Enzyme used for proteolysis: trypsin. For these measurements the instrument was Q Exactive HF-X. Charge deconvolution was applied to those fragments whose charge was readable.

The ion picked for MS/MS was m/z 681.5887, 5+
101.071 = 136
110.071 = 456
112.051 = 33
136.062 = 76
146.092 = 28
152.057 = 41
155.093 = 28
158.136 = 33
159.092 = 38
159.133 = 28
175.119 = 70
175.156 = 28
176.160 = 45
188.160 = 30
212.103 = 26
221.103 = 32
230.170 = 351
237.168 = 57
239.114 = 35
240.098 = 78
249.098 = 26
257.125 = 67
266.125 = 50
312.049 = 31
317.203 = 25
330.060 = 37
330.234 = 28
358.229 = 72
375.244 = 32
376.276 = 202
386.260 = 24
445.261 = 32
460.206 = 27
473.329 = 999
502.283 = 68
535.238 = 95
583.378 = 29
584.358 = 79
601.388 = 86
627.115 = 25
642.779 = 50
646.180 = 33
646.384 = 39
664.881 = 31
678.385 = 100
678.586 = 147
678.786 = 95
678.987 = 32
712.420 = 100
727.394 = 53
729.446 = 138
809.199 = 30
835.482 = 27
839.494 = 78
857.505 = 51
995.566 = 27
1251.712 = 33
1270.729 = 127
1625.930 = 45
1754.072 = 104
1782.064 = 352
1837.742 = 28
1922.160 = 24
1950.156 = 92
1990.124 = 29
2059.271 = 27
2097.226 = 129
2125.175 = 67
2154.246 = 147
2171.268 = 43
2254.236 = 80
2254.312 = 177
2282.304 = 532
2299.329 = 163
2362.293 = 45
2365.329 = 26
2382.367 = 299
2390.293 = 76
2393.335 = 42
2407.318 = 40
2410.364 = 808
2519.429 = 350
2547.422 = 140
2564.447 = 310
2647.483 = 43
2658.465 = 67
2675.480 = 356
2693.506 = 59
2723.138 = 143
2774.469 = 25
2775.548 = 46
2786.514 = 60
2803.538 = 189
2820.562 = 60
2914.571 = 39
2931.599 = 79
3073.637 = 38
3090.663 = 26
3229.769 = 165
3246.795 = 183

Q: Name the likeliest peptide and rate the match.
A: [TMT6plex]-QSGPQWK[TMT6plex]GPK[TMT6plex]PAFGQQHQQQPK[TMT6plex] [0.99]

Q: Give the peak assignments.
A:
101.071: immonium Q
110.071: immonium H
159.092: immonium W
230.170: intact tag
237.168: y2(2+)
257.125: internal QQ
266.125: internal QH
330.234: a1
358.229: b1
376.276: y1
445.261: b2
473.329: y2
502.283: b3
583.378: y3-H2O
584.358: y3-NH3
601.388: y3
712.420: y4-NH3
727.394: b5
729.446: y4
857.505: y5
1270.729: b7
1754.072: a10
1782.064: b10
1922.160: a12
1950.156: b12
2097.226: b13
2154.246: b14
2254.312: a15
2282.304: b15
2382.367: a16
2393.335: b16-NH3
2410.364: b16
2519.429: a17
2547.422: b17
2647.483: a18
2658.465: b18-NH3
2675.480: b18
2775.548: a19
2786.514: b19-NH3
2803.538: b19
2914.571: b20-NH3
2931.599: b20